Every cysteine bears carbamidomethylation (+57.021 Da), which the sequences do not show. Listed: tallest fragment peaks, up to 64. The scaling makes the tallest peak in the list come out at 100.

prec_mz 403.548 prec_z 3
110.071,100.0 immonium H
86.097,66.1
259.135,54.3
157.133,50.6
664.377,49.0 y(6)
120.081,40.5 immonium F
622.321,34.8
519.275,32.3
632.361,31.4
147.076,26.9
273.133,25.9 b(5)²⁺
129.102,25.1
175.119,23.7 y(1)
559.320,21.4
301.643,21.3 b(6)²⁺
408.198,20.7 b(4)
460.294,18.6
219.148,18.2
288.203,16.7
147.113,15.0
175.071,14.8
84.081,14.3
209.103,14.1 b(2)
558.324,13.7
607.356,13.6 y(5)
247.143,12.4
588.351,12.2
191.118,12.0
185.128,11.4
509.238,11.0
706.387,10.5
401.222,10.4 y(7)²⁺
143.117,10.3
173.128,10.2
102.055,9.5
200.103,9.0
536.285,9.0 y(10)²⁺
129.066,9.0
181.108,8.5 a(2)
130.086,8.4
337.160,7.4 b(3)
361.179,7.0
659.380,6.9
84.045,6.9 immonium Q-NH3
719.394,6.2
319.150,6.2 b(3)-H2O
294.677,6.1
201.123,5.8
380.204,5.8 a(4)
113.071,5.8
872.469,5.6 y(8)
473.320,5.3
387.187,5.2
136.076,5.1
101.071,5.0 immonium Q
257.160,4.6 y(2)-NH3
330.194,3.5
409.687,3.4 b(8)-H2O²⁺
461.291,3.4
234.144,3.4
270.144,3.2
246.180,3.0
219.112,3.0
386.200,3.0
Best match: HAQAHGFSVVR (almost certain, 99%)
Modifications: none; Elemental formula: C53H81N19O14; Monoisotopic mass: 1207.6210 Da; Explained intensity: 37%; Bonds covered: 7 of 10; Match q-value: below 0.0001; From protein: Methionine aminopeptidase (100122741, A0A7M7LRJ1); Neutral mass: 1207.622 Da

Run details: Sample origin: Nasonia vitripennis. Proteolysis: trypsin. The spectra were recorded on Q Exactive HF.